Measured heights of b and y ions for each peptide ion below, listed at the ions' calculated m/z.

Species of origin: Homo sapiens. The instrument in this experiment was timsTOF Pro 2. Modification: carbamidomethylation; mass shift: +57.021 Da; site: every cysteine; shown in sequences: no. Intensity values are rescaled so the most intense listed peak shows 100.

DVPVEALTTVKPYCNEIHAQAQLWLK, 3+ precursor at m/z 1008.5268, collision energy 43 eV
312.155 39 b3
446.276 50 y3
540.266 45 b5
547.809 62 y9++
559.360 45 y4
611.304 34 b6
668.872 47 y11++
687.419 5 y5
758.456 37 y6
805.909 69 y13++
886.515 27 y7
908.943 65 b16++
935.967 47 y15++
957.552 56 y8
1000.015 44 y16++
1069.533 67 b19++
1100.073 60 y18++
1150.596 100 y19++
1207.138 43 y20++
1242.657 44 y21++
1336.737 18 y11

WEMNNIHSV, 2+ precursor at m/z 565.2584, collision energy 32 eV
316.129 42 b2
342.177 100 y3
447.170 30 b3
455.261 92 y4
569.304 51 y5
683.347 55 y6
814.388 31 y7
925.398 73 b7
943.430 39 y8

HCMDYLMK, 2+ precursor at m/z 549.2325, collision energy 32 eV
278.153 27 y2
298.097 32 b2
544.164 46 b4
669.328 45 y5
707.228 60 b5
800.368 41 y6
820.312 100 b6
951.352 23 b7
960.399 22 y7

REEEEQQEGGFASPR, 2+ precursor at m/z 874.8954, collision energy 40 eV
544.236 30 b4
691.352 45 y7
820.395 34 y8
1172.481 100 b10
1205.555 41 y11
1477.619 49 b13

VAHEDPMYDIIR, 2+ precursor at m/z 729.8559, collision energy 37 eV
401.287 89 y3
437.214 69 b4
552.241 96 b5
679.377 100 y5
907.471 77 y7
1022.498 19 y8
1058.425 68 b9
1151.540 80 y9
1171.509 73 b10
1288.599 44 y10

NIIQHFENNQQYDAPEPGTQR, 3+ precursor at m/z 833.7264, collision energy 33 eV
341.218 59 b3
392.701 55 y7++
428.220 46 y8++
461.247 10 y4
498.749 98 b8++
555.770 27 b9++
558.299 70 y5
606.336 35 b5
619.799 76 b10++
631.294 50 y11++
683.829 68 b11++
695.323 67 y12++
753.404 52 b6
765.360 59 b12++
784.395 100 y7
809.366 45 y14++
822.874 47 b13++
855.432 76 y8
858.392 48 b14++
882.447 31 b7
970.459 48 y9
971.440 34 b16++
996.490 39 b8
1079.980 44 y18++
1110.533 25 b9
1133.522 19 y10
1136.522 26 y19++
1238.591 65 b10
1261.581 30 y11
1366.650 23 b11

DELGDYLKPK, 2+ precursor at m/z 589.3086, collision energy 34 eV
244.166 53 y2
245.077 26 b2
372.261 46 y3
485.345 23 y4
530.209 30 b5
648.408 34 y5
693.273 35 b6
763.435 13 y6
806.357 13 b7
820.456 100 y7
933.540 67 y8

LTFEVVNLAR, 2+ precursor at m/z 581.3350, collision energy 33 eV
246.156 33 y2
362.207 57 b3
473.283 76 y4
491.250 9 b4
572.352 89 y5
590.318 9 b5
671.420 39 y6
689.387 25 b6
800.462 100 y7
947.531 62 y8
1048.579 39 y9

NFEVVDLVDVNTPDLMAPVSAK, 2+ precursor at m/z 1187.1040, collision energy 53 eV
262.119 56 b2
391.161 52 b3
404.250 49 y4
490.230 61 b4
501.303 80 y5
572.340 100 y6
589.298 85 b5
703.381 71 y7
704.325 61 b6
816.465 40 y8
817.409 65 b7
916.477 67 b8
1028.544 49 y10
1031.504 61 b9
1129.592 39 y11
1130.573 21 b10
1243.635 35 y12
1244.616 59 b11
1342.703 19 y13
1345.663 83 b12
1457.730 31 y14

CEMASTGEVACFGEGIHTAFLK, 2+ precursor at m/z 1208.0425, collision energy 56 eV
290.081 49 b2
421.121 95 b3
478.302 51 y4
492.158 95 b4
579.190 72 b5
579.350 100 y5
680.238 54 b6
716.409 47 y6
829.493 75 y7
866.302 100 b8
886.515 70 y8
965.370 28 b9
1036.407 45 b10
1072.579 85 y10
1219.647 48 y11
1379.678 48 y12
1450.715 92 y13

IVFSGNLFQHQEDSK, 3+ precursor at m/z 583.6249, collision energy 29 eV
234.145 41 y2
349.172 51 y3
436.199 19 y7++
478.214 45 y4
509.733 12 y8++
566.275 45 y9++
606.273 32 y5
618.325 100 b6
623.297 46 y10++
651.807 36 y11++
695.323 100 y12++
743.332 29 y6
768.857 77 y13++
818.392 83 y14++
871.390 59 y7
878.477 20 b8
1018.459 41 y8
1131.543 33 y9
1302.607 23 y11
1389.639 18 y12